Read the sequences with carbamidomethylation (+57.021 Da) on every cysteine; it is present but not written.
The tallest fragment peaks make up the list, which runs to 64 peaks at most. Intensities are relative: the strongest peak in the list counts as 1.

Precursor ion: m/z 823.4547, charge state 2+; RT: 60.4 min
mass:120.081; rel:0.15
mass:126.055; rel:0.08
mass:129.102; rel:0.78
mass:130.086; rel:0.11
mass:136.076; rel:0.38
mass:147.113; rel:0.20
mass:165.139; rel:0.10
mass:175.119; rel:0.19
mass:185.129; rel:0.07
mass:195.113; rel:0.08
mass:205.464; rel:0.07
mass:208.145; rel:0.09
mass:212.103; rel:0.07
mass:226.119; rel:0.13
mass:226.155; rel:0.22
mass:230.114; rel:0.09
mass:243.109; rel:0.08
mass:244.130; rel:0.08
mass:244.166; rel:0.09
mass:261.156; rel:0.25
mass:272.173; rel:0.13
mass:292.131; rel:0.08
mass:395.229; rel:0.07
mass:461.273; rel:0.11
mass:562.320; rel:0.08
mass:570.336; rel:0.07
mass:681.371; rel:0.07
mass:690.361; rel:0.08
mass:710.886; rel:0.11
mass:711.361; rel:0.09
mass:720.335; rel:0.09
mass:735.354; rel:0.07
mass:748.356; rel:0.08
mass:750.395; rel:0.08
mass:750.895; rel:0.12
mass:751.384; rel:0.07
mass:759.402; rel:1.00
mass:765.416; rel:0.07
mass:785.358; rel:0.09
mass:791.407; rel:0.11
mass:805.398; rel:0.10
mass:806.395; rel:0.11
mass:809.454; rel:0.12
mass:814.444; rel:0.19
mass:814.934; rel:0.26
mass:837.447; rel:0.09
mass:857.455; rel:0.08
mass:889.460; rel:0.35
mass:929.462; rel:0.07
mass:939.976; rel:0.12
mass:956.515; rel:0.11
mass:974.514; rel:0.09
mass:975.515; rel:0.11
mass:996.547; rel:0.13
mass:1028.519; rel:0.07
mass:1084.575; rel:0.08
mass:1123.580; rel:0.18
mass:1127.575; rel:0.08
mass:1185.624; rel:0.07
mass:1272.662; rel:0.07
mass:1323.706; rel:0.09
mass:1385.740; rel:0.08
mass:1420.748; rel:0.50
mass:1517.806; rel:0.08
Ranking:
* KPPSISAQFQTSLNK 99%
Formula: C73H120N20O23 | Theoretical neutral mass: 1644.8835 Da | Precursor error: +6.9 ppm | Backbone bonds with an ion: 11 of 14 | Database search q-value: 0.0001 | Source protein: Unconventional myosin-IXb (MYO9B, Q13459) | Position in protein: 823-837 | Precursor neutral mass: 1644.895 Da
Fragment assignments:
m/z 759.402: y(14)++
m/z 129.102: y(1)-H2O
m/z 1420.748: y(13)
m/z 814.934: prec-NH3++
m/z 261.156: y(2)
m/z 226.155: b(2)
m/z 147.113: y(1)
m/z 814.444: prec-H2O++
m/z 1123.580: y(10)
m/z 120.081: imm. F
m/z 809.454: b(8)
m/z 750.895: y(14)-NH3++
m/z 130.086: y(1)-NH3
m/z 710.886: y(13)++
m/z 461.273: y(4)
m/z 956.515: b(9)
m/z 208.145: b(2)-H2O
m/z 837.447: y(7)
m/z 230.114: int QT
m/z 1323.706: y(12)
m/z 1084.575: b(10)
m/z 244.130: y(2)-NH3
m/z 1517.806: y(14)
m/z 195.113: int PP
m/z 750.395: b(14)++
m/z 562.320: y(5)
m/z 1385.740: b(13)
m/z 1185.624: b(11)
m/z 395.229: int PPSI
m/z 1272.662: b(12)
m/z 212.103: int QT-H2O

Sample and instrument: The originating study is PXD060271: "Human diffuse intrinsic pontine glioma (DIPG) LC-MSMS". The sample was obtained from Homo sapiens. Recorded for this sample: material: cells; extract: anti-Flag immunoprecipitation. Proteins were subjected to digestion with trypsin. Instrument used: Q Exactive HF. Fragmentation used: HCD.